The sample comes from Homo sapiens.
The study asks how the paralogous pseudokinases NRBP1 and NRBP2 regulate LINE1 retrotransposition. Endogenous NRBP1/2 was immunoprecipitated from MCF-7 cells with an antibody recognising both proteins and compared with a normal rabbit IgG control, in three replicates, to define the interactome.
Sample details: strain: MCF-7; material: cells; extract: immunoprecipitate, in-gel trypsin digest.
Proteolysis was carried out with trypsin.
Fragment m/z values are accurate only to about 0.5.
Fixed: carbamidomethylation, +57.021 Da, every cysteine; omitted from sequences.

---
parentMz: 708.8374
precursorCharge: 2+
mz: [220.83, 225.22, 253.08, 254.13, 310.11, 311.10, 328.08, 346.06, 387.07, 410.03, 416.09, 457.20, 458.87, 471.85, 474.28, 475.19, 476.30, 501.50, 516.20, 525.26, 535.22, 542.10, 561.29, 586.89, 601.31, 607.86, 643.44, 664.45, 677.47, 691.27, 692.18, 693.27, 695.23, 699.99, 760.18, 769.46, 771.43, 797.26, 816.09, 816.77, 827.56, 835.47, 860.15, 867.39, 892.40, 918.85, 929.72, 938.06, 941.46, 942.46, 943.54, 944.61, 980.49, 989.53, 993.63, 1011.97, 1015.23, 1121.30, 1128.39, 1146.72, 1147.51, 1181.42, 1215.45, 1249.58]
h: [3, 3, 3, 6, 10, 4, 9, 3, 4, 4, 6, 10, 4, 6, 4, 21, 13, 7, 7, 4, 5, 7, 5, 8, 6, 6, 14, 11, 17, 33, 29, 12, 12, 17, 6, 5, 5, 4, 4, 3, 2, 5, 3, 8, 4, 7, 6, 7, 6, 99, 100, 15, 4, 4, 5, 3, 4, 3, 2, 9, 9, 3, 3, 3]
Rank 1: (+42.01)-DLGM(+15.99)PDGEAALAAK
Certainty: less likely
Fragment matches: y10 (942.46); b4 (475.19); parent-H2O++ (699.99); b3-H2O (310.11); b4-H2O (457.20); b3 (328.08); y12 (1146.72); y10++ (471.85); b2-H2O (253.08); b12-H2O (1181.42); y9-H2O (827.56)